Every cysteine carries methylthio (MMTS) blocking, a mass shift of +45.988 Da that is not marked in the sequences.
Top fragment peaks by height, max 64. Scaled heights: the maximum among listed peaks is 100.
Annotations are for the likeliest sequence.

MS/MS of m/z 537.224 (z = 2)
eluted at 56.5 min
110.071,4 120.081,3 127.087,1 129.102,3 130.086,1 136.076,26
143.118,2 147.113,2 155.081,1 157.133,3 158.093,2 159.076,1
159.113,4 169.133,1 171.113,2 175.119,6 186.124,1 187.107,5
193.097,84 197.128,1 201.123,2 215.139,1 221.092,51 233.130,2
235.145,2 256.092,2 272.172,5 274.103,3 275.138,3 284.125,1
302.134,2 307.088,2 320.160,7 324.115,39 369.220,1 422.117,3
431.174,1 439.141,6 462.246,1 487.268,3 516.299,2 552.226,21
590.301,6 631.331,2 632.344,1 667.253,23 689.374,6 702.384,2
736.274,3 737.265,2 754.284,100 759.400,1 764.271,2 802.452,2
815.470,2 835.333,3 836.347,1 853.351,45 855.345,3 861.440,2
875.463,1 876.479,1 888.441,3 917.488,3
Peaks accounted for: y1 (175.119); y2 (324.115); y3 (439.141); y4 (552.226); y5 (667.253); y6 (754.284); y7 (853.351); b2 (221.092); b3 (320.160); y1-NH3 (158.093); y2-NH3 (307.088); y3-NH3 (422.117); y6-H2O (736.274); y6-NH3 (737.265); a2 (193.097); int VS-CO (159.113); int VS (187.107); int VSD-H2O (284.125); int VSD (302.134); int SDID (431.174); immonium Y (136.076)
Possible identities:
1) GYVSDIDCR (secure)
PTMs: only the fixed ones; Molecular formula: C43H68N12O16S2; Calculated mass: 1072.4318 Da; Explained intensity: 82%; Bond coverage: 7 of 8; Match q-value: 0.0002; Protein match: Glutamate--cysteine ligase catalytic subunit (Gclc, P19468); Observed mass: 1072.433 Da; Residues whose order the peaks leave open: G1-Y2

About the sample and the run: The sample was prepared from Rattus norvegicus. The study asks how a spontaneous nonsense mutation in the Tuft1 gene, found in the BXH6 recombinant inbred rat strain, affects glucose and lipid metabolism. Liver proteomes of four wild-type and four Tuft1 mutant BXH6 rats were compared by label-free DDA proteomics. Sample conditions: strain: BXH6 recombinant inbred; material: liver; genotype: wild type. Proteins were digested with trypsin. Fragmentation by HCD; spectra measured on Orbitrap Exploris 480.